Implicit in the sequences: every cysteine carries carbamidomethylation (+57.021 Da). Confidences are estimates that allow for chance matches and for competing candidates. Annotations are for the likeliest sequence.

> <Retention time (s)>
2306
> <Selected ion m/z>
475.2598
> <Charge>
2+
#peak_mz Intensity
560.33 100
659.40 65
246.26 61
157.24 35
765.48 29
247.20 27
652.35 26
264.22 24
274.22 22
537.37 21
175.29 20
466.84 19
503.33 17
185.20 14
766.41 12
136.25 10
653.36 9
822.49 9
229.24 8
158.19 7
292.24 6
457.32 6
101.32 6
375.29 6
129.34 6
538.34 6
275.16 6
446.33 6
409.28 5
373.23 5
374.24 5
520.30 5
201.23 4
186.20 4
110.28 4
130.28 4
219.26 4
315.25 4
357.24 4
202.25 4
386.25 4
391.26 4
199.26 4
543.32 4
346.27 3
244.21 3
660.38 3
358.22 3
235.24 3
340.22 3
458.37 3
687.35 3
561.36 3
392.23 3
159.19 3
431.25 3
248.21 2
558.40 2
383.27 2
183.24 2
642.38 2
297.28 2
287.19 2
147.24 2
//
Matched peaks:
| m/z | ion |
|---|---|
| 175.29 | y(1) |
| 246.26 | y(2) |
| 409.28 | y(3) |
| 537.37 | y(4) |
| 652.35 | y(5) |
| 765.48 | y(6) |
| 185.20 | b(2) |
| 229.24 | y(2)-NH3 |
| 391.26 | y(3)-H2O |
| 520.30 | y(4)-NH3 |
| 687.35 | b(6)-NH3 |
| 157.24 | a(2) |
| 136.25 | immonium Y |
| 538.34 | y(4) M+1 |
| 653.36 | y(5) M+1 |
| 766.41 | y(6) M+1 |
Proposed sequence: ALLDQYAR (near certain)
Mods: none
Formula: C42H68N12O13
Monoisotopic mass: 948.5029 Da
Precursor error: +2.3 ppm
Bond coverage: 6 of 7
Protein match: Mitochondrial processing peptidase alpha subunit, putative (Tb11.02.1480, Q386B6)
Location: 243-250
Observed mass: 948.505 Da
Residues whose order the peaks leave open: A1-L2

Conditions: The sample is from Trypanosoma brucei. Conditions of this sample: strain: procyclic form 29-13; material: mitochondrial extract; extract: streptavidin pulldown of biotinylated proteins; genotype: RESC6-TurboID, RESC14 RNAi. The proteins underwent trypsin digestion. The instrument in this experiment was Orbitrap Fusion Lumos; ions were fragmented by HCD. Fragment m/z values are accurate only to about 0.5.